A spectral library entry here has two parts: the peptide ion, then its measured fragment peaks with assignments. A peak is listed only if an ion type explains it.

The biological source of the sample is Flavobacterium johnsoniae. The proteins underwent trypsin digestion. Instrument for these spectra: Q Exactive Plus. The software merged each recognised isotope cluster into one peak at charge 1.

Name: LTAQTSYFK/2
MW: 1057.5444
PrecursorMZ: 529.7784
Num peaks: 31
74.061 4 imm T
84.045 3 imm Q-NH3
84.081 6 imm K-NH3
86.097 100 imm L/I
101.071 7 imm Q
120.081 7 imm F
129.102 11 y1-H2O
130.086 5 y1-NH3
136.075 6 imm Y
145.097 7 internal-TA-CO
147.112 16 y1
155.081 2 internal-TA-H2O
173.092 5 internal-TA
187.144 42 a2
197.128 25 b2-H2O
200.102 7 internal-AQ
215.139 22 b2
268.164 5 b3-H2O
276.170 3 y2-H2O
294.180 10 y2
378.186 3 y6-H2O++
457.243 7 y3
544.274 12 y4
627.307 2 y5-H2O
645.323 29 y5
755.373 3 y6-H2O
756.354 14 y6-NH3
773.380 14 y6
826.400 5 y7-H2O
844.417 78 y7
945.465 36 y8
Probability: 0.99